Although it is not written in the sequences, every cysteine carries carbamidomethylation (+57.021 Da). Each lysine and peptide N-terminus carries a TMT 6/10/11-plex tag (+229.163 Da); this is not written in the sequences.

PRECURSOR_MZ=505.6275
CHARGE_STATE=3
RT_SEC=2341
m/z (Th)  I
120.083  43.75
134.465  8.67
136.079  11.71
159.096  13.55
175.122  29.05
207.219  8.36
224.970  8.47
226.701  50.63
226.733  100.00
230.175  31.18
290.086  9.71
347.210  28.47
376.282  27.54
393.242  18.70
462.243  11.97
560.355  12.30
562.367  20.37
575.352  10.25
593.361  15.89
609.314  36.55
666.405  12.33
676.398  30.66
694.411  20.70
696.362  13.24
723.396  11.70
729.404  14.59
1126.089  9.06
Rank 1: YLSTVLFDATR, probability 99%
Modifications: only the fixed ones; Formula: C67[13C]4H112N15[15N]O20; Bonds covered: 7 of 10; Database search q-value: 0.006; Order taken from the database: L2-S3, V5-L6, A9-T10
Explained peaks:
m/z 120.083: F immonium
m/z 136.079: Y immonium
m/z 175.122: y1
m/z 230.175: tag ion
m/z 347.210: y3
m/z 393.242: b1
m/z 462.243: y4
m/z 575.352: b3-H2O
m/z 593.361: b3
m/z 609.314: y5
m/z 676.398: b4-H2O
m/z 694.411: b4

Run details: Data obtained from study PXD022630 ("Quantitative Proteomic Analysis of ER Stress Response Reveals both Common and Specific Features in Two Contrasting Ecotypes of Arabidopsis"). The sample comes from Arabidopsis thaliana. Recorded for this sample: material: whole seedlings. The protein sample was treated with trypsin for digestion. Tandem mass spectra were obtained on Q Exactive by means of HCD fragmentation.